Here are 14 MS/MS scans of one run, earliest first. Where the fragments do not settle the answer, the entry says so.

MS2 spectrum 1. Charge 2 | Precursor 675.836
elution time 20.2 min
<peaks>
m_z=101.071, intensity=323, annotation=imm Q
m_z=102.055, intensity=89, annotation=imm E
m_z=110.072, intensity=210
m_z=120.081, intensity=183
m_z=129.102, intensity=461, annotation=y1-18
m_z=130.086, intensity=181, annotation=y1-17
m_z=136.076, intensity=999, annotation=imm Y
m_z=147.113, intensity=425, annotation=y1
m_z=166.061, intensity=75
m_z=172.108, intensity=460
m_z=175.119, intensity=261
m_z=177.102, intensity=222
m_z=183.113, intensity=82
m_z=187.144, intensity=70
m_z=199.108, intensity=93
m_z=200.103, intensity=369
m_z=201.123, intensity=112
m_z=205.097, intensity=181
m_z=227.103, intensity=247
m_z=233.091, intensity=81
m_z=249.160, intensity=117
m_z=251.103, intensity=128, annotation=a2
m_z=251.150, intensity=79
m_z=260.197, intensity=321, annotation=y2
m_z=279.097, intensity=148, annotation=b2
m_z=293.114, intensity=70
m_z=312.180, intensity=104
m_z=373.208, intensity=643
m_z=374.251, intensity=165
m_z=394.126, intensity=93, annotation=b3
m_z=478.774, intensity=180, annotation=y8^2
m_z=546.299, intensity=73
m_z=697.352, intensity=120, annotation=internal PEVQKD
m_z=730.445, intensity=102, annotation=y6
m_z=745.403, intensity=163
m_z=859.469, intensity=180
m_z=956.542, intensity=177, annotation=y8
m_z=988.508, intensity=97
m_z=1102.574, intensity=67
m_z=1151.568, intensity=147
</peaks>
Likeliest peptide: YDDPEVQKDIK with an M+1 precursor
Chance of being right: 85%
Alternatives: n/a
Matched intensity: 45%

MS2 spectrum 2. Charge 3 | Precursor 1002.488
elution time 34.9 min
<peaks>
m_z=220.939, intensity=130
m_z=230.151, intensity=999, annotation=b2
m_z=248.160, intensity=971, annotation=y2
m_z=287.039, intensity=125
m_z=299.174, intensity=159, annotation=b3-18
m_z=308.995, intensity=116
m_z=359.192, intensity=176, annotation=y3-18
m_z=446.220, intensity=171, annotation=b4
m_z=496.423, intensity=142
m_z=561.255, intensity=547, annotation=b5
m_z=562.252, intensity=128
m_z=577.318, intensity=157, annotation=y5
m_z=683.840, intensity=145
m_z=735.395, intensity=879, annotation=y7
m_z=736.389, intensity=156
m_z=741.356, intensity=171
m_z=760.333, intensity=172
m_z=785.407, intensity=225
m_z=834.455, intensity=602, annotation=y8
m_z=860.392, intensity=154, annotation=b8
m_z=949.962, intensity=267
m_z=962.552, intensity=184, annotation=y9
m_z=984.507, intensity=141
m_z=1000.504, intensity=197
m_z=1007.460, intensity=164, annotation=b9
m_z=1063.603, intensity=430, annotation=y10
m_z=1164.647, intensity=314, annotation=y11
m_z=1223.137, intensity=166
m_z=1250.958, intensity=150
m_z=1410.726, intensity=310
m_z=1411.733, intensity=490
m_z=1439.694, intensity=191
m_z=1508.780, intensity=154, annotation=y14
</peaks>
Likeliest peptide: TKSEN(deam)GLEFTSSGSANTETTKVTGSLETK
Chance of being right: 85%
Alternatives: n/a
Matched intensity: 64%; Organism: Homo sapiens

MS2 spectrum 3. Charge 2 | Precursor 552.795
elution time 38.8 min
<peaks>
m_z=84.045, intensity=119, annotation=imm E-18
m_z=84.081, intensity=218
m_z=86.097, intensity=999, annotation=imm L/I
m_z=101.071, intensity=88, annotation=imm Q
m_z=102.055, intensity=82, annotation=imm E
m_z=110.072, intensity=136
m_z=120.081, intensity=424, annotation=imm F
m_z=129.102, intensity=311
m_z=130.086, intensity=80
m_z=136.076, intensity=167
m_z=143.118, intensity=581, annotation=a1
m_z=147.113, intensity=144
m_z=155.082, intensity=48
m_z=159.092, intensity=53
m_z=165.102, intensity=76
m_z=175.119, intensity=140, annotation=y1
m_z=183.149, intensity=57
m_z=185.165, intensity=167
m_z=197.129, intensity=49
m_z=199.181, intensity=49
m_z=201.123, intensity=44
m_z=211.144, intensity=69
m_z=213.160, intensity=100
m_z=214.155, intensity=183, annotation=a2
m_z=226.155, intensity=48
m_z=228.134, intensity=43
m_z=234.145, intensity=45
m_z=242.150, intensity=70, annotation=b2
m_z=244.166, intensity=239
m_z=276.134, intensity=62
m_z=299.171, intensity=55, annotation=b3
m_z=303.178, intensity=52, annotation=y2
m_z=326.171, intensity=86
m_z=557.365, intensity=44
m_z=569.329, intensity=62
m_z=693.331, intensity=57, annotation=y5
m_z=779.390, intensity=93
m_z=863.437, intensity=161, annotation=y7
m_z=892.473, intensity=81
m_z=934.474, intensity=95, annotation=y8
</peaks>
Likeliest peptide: (cam)-LAGLFNEQR
Chance of being right: 70%
Alternatives: n/a

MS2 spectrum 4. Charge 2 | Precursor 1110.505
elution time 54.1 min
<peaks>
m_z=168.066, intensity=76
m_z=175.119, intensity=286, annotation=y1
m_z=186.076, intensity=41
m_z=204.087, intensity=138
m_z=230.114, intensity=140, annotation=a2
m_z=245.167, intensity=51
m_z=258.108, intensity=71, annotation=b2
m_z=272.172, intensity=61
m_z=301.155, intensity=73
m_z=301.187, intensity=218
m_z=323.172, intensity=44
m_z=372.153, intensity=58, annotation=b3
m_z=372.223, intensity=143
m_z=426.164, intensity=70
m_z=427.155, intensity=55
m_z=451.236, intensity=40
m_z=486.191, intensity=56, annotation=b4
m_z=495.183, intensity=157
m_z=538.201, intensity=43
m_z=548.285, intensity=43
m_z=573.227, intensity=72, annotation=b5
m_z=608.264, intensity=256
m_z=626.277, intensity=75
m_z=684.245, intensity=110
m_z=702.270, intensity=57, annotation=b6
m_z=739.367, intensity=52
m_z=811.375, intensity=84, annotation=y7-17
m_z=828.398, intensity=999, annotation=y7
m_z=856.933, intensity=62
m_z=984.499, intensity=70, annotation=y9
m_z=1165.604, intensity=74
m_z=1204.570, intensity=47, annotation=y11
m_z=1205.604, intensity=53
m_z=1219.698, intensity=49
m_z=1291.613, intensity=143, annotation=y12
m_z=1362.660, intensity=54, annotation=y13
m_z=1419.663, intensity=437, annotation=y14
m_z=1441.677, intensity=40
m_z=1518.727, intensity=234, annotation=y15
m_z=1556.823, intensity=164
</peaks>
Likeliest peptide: (cam)-AENNSEVGASGYGVPGPTWDR
Chance of being right: 70%
Alternatives: n/a

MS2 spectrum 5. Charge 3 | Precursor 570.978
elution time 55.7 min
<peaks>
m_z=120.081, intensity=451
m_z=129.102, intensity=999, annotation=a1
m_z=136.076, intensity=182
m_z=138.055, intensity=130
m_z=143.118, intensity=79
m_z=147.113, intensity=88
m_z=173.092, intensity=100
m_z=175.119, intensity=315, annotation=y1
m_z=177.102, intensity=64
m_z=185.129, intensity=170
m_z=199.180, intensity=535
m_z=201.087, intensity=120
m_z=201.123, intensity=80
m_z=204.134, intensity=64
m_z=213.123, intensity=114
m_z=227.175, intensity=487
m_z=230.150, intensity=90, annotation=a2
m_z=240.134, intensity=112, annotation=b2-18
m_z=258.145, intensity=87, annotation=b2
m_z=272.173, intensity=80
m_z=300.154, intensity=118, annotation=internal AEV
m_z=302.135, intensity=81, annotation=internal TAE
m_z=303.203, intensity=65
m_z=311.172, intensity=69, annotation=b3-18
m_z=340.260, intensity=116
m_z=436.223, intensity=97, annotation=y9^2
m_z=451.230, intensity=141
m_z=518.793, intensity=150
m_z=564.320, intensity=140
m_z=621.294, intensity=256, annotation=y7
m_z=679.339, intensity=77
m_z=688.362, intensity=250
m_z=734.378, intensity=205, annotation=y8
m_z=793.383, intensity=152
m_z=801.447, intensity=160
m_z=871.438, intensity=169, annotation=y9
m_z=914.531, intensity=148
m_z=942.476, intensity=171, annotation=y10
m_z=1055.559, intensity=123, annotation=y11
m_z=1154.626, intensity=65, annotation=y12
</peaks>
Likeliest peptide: (cam)-VTAEVVLAHLGGGSTSR
Chance of being right: 65%
Alternatives: n/a

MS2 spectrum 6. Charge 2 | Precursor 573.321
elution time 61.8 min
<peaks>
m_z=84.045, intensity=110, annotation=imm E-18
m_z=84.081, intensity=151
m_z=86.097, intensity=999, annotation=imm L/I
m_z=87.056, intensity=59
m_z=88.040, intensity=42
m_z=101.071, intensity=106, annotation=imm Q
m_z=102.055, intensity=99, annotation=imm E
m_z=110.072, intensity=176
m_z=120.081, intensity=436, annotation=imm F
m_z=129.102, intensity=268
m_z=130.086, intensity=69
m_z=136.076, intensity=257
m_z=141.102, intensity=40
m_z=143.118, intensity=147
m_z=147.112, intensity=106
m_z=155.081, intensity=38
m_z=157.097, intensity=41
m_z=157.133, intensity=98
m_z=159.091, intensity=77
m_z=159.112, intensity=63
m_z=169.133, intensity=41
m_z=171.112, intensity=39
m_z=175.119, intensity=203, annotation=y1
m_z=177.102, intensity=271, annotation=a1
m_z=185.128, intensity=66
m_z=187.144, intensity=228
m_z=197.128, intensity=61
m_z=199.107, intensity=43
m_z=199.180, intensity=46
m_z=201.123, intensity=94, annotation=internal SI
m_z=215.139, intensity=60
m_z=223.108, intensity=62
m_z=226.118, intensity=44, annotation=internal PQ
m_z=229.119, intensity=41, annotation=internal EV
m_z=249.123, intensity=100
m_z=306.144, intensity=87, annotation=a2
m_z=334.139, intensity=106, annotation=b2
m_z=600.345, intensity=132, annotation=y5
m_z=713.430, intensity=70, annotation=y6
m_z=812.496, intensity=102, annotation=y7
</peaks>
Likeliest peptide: (cam)-FEVIPQSIR
Chance of being right: 70%
Alternatives: n/a

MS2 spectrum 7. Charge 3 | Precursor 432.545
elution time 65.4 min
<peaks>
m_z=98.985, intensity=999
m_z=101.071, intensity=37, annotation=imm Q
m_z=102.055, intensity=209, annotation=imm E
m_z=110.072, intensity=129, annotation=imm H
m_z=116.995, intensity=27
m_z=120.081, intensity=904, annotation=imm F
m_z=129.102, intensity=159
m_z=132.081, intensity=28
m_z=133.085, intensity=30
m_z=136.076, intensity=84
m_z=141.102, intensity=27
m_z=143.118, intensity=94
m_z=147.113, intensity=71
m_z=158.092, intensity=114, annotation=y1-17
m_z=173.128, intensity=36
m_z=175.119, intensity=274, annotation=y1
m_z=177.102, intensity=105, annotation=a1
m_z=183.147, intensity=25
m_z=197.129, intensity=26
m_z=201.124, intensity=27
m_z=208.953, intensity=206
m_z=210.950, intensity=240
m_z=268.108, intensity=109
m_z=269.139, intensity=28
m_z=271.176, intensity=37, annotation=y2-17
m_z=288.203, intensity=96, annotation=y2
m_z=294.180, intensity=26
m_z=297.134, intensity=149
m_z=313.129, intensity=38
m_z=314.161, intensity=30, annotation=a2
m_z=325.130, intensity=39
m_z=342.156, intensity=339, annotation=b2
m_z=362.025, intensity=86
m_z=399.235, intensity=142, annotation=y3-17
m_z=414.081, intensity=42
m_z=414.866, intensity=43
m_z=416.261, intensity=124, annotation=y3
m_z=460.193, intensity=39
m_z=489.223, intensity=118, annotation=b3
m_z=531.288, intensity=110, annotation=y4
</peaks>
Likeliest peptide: (cam)-FHFFEDQLR
Chance of being right: 55%
Alternatives: FH(cam)FFEDQLR, probability 15%
The site of the modification is ambiguous.

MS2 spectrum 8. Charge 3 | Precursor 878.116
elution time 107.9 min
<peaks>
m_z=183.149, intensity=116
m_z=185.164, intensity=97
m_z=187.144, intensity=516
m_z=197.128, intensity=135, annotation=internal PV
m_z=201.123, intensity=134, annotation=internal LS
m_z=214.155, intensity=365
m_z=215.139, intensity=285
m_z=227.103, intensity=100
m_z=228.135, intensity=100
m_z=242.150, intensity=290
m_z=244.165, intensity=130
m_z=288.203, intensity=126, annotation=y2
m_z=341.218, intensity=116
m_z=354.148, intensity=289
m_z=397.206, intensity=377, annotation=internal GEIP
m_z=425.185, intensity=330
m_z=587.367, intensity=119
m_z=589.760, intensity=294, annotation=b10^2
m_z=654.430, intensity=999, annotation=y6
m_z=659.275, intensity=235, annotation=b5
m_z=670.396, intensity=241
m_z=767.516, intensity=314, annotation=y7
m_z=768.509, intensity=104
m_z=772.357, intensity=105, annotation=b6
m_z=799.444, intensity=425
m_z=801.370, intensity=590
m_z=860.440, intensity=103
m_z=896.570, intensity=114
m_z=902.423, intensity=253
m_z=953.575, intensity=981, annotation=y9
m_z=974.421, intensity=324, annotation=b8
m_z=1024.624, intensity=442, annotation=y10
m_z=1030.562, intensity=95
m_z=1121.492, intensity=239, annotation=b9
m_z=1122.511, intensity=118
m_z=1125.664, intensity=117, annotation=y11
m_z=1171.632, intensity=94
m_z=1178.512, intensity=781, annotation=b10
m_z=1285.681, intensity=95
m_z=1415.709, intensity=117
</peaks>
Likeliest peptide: TFSH(cam)ELSDFGLESTAGEIPVVAIR
Chance of being right: 40%
Alternatives: (cam)-TFSHELSDFGLESTAGEIPVVAIR, probability 30%
The site of the modification is ambiguous.

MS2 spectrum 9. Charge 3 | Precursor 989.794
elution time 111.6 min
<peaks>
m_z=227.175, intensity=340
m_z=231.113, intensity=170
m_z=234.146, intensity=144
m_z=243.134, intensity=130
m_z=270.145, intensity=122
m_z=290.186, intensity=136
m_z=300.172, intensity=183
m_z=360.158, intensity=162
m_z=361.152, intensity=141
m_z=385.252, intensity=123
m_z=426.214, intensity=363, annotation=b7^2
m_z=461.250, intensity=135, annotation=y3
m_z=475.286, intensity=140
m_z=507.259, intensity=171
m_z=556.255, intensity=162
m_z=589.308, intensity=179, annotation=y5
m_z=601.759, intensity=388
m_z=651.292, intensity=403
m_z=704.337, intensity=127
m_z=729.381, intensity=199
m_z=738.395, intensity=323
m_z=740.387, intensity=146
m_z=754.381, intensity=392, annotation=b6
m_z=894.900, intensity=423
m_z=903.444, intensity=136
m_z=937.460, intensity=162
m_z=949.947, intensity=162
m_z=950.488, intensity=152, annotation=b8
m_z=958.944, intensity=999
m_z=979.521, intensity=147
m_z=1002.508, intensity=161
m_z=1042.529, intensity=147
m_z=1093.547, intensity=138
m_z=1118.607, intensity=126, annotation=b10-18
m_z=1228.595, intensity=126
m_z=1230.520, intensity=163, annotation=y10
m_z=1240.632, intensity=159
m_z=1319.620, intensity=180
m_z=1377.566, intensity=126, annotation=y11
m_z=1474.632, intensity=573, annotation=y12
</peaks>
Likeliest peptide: SFIKDYPVVSIEDPFDQD(-h2o)DWGAWQK
Chance of being right: 15%
Alternatives: SFIKDYPVVSIEDPFD(-h2o)QDDWGAWQK, probability 15%; SFIKDYPVVSIEDPFDQDD(-h2o)WGAWQK, probability 15%
The site of the modification is ambiguous.

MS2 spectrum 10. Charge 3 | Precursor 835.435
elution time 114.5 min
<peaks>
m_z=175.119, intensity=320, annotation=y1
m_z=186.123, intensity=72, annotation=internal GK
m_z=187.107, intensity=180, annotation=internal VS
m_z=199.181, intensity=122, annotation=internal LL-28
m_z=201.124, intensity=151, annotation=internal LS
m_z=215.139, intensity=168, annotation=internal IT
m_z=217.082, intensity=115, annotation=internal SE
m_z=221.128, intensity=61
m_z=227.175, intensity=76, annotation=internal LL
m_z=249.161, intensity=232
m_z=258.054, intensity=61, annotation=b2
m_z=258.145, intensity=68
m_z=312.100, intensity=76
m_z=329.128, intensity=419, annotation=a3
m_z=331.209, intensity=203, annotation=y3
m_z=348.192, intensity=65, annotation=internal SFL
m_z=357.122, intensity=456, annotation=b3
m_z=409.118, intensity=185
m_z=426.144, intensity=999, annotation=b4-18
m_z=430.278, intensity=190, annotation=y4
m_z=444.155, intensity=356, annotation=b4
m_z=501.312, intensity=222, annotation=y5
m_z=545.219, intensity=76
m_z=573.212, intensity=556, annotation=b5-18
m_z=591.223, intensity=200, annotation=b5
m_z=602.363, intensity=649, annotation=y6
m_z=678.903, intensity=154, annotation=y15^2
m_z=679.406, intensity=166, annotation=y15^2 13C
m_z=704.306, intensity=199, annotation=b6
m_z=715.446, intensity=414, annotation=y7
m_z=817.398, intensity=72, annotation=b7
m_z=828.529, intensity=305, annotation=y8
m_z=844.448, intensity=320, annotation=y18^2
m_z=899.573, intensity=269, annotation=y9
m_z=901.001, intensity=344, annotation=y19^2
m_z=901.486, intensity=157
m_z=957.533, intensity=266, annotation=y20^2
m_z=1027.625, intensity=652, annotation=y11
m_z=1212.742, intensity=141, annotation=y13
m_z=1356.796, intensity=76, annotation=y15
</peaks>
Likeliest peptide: C(cam)N(-nh3)VSFLLSEDGSGKGAALITAVGVR
Chance of being right: 75%
Alternatives: n/a

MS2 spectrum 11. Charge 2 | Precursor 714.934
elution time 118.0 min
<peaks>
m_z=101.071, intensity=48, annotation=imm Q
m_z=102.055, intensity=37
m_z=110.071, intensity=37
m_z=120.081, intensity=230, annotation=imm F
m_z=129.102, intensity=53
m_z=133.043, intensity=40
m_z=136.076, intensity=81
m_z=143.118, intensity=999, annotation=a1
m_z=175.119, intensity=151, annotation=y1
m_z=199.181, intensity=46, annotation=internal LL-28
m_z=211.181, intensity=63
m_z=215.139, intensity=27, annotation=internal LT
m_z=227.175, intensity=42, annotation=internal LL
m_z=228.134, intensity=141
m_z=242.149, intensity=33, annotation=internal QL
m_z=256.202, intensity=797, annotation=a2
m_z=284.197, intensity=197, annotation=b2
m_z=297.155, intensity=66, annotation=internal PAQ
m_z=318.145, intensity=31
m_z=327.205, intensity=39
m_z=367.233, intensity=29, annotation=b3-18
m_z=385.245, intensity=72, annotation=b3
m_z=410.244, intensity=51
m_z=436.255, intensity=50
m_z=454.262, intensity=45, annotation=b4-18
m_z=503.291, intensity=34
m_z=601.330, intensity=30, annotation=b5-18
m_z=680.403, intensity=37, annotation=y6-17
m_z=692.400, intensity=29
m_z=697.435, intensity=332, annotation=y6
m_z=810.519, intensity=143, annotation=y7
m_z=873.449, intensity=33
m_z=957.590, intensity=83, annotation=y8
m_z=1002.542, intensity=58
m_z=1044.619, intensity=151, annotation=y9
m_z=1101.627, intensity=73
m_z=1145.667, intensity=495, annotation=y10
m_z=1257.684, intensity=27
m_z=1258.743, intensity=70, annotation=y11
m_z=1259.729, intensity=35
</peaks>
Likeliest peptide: (cam)-LLTSFLPAQLLR
Chance of being right: 85%
Alternatives: n/a
Matched intensity: 82%; Organism: Homo sapiens

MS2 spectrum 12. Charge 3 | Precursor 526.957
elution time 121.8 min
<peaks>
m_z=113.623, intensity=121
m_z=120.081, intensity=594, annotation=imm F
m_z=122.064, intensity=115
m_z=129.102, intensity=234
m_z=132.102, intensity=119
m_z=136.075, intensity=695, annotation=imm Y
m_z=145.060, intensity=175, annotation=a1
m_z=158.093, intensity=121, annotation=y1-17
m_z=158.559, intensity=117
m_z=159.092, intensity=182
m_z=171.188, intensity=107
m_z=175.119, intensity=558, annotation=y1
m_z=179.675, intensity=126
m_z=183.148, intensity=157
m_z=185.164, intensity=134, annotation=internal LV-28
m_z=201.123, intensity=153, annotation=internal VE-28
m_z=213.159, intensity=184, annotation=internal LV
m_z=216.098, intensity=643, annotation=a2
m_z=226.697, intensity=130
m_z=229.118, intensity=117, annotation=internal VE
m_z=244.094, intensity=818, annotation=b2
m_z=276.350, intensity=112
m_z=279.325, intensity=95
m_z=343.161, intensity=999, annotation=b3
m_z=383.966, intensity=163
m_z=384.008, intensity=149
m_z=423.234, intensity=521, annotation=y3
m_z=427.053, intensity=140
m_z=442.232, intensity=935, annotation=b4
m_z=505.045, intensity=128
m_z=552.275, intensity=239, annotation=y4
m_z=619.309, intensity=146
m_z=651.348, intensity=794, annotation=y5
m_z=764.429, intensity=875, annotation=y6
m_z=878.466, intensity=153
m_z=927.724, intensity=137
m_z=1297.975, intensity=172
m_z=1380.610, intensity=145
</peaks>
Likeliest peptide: (cam)-DAVVYPILVEFTR
Chance of being right: 75%
Alternatives: n/a

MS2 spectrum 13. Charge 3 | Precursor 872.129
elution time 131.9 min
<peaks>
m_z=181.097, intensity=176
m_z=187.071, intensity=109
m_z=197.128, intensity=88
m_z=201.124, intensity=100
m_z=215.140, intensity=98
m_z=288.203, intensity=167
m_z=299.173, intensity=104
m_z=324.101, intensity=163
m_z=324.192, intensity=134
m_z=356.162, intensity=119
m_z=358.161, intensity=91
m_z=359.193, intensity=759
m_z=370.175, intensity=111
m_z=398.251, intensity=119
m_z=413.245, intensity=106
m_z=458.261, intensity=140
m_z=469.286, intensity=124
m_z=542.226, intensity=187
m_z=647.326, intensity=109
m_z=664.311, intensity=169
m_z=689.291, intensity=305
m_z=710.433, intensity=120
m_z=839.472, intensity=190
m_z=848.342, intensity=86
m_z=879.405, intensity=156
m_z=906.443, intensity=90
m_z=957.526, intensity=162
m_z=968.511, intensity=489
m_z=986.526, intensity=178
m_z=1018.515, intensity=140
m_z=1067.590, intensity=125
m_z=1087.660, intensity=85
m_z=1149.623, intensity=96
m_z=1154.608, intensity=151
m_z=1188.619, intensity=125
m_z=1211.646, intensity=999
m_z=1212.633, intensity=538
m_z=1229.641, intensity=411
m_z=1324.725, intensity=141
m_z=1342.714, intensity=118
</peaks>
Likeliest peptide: unidentified

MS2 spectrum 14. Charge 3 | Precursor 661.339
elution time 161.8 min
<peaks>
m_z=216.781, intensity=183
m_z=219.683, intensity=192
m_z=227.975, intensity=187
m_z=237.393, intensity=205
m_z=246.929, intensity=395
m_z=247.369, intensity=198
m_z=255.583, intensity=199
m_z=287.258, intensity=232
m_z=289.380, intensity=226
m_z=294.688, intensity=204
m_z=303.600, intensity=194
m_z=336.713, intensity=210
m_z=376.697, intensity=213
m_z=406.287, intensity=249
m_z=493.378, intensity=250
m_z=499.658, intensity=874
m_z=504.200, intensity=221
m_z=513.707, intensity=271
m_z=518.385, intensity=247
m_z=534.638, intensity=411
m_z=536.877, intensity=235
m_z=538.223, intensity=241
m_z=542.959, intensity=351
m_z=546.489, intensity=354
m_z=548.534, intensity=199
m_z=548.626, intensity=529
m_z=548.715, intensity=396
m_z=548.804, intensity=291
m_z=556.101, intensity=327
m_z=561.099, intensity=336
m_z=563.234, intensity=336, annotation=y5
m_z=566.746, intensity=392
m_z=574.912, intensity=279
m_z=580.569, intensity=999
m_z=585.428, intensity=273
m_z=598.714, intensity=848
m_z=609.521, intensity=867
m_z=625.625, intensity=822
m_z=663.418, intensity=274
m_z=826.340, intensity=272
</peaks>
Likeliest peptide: AQDFVKKFNQVLGDDEK with an M+1 precursor
Chance of being right: 50%
Alternatives: AQDFVKKFN(deam)QVLGDDEK, probability 5%
A deamidated peptide is hard to tell from a heavier isotope of the unmodified one.

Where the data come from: Biological source: Homo sapiens. The study examines how stable lentiviral overexpression of HDAC5 changes the proteome of four urothelial carcinoma cell lines (RT112, VM-Cub-1, SW1710, UM-UC-3), each compared with its vector-only control. A benign immortalized urothelial cell line (HBLAK) with vector only was included as a non-cancerous reference. Cells lysed in urea/thiourea/CHAPS buffer, proteins stacked in acrylamide gel, in-gel trypsin digestion; label-free LC-MS on Ultimate 3000 RSLC with 2 h gradient and Q Exactive Plus, data-dependent top10; MaxQuant LFQ. The sample was digested using trypsin. Note that fragmentation was by HCD.